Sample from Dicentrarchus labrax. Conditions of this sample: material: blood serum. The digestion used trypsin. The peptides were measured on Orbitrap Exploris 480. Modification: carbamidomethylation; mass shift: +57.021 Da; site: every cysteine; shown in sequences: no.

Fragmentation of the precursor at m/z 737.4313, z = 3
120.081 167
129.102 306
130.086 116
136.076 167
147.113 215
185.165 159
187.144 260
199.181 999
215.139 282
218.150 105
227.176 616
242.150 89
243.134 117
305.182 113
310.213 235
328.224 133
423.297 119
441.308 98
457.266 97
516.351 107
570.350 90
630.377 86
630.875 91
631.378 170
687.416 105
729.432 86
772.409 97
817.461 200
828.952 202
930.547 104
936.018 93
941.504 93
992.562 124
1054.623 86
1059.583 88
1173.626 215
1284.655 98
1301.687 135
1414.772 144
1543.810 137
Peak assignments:
m/z 147.113: y1+
m/z 516.351: y4+
m/z 631.378: y5+
m/z 817.461: y6+
m/z 930.547: y7+
m/z 1059.583: y8+
m/z 1173.626: y9+
m/z 1301.687: y10+
m/z 1414.772: y11+
m/z 1543.810: y12+
m/z 772.409: y12++
m/z 828.952: y13++
m/z 936.018: y15++
m/z 992.562: y16++
m/z 227.176: b2+
m/z 441.308: b4+
m/z 129.102: y1-H2O+
m/z 130.086: y1-NH3+
m/z 457.266: y7-NH3++
m/z 1284.655: y10-NH3+
m/z 423.297: b4-H2O+
m/z 199.181: a2+
m/z 187.144: int. LT-CO
m/z 215.139: int. LT
m/z 242.150: int. LQ
m/z 243.134: int. IE
m/z 310.213: int. ILT-H2O
m/z 328.224: int. ILT
Suggested sequence: IILTIIELQNEIWDLQKK
Reliability: 99%
Bonds covered: 14 of 17 | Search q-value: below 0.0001 | Protein: B30.2/SPRY domain-containing protein (si:ch211-14a17.10, A0A8P4GA14) | Organism: Dicentrarchus labrax | Observed mass: 2209.272 Da